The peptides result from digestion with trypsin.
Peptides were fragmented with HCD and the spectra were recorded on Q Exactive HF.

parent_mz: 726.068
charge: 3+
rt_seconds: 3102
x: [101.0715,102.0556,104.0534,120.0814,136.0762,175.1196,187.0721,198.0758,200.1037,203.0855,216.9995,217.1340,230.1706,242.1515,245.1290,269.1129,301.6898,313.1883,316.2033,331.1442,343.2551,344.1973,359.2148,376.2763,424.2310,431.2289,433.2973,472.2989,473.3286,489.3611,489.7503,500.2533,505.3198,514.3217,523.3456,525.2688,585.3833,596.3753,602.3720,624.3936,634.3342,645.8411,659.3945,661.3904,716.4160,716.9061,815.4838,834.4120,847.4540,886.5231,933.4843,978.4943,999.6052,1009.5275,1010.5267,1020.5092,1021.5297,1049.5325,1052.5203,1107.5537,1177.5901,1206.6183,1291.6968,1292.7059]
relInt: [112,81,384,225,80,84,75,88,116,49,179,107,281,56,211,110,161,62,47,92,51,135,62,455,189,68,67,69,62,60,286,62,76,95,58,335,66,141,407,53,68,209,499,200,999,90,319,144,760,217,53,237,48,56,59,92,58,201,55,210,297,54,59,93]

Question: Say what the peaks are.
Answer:
| m/z | ion |
|---|---|
| 716.42 | y5+ |
| 847.45 | b6+ |
| 659.39 | y4+ |
| 376.28 | y1+ |
| 602.37 | y3+ |
| 104.05 | imm(M) |
| 815.48 | y6+ |
| 1177.59 | b9+ |
| 230.17 | intact tag |
| 978.49 | b7+ |
| 120.08 | imm(F) |
| 886.52 | y7+ |
| 1049.53 | b8+ |
| 661.39 | b4+ |
| 301.69 | y3++ |
| 200.10 | internal-AQ |
| 101.07 | imm(Q) |
| 514.32 | b3+ |
| 331.14 | internal-MAQ |
| 102.06 | imm(E) |
| 505.32 | y2+ |
| 187.07 | internal-GE |
| 313.19 | internal-AQL |
| 1021.53 | a8+ |
| 242.15 | internal-QL |
| 203.09 | internal-MA |
| 999.61 | y8+ |

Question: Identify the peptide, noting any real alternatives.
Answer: (tmt)-GNLFGEMAQLAVGGPEK(tmt) [0.99]

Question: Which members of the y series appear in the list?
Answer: y1, y2, y3, y4, y5, y6, y7 and y8.

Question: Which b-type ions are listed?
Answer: b3, b4, b6, b7, b8 and b9.